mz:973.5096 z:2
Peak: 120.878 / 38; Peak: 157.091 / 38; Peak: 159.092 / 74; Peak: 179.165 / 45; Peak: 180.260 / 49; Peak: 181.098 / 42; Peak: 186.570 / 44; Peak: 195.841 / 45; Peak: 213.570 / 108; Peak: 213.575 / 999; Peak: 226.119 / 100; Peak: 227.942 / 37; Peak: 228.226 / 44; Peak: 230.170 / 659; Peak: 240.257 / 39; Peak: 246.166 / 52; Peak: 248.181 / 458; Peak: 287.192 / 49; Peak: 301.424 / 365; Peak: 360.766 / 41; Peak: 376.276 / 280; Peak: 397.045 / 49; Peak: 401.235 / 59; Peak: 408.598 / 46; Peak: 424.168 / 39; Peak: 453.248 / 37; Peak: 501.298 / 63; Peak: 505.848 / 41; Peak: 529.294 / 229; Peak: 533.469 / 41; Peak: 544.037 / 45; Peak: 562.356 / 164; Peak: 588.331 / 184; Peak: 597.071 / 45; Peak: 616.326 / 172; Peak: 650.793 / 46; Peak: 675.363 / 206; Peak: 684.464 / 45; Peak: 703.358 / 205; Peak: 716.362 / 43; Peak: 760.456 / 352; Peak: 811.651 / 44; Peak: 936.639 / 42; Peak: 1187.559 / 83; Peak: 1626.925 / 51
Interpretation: [+229.1629]-GGGQSSPQEEPTWK[+229.1629], 99%
Modifications: a TMT 6/10/11-plex tag on the N-terminus and a TMT 6/10/11-plex tag on K14 | Theoretical neutral mass: 1944.9947 Da | Error: +5.1 ppm | Protein: Pre-mRNA-splicing factor CWC22 homolog (Cwc22, Q8C5N3) | Residues: 101-114 | Species: Mus musculus | Measured neutral mass: 1945.005 Da | Order not shown by the fragments: P7-E10, P11-T12
Fragment ions: {"230.170": "whole tag", "760.456": "y4", "376.276": "y1", "529.294": "b4", "675.363": "a6", "703.358": "b6", "588.331": "a5", "616.326": "b5", "562.356": "y2", "159.092": "immonium W", "501.298": "a4", "401.235": "b3", "287.192": "b1"}

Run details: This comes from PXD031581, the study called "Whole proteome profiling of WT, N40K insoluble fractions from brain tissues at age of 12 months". Sample species: Mus musculus. Protein digestion was performed with trypsin. Peptides were fragmented with HCD and the spectra were recorded on Q Exactive HF.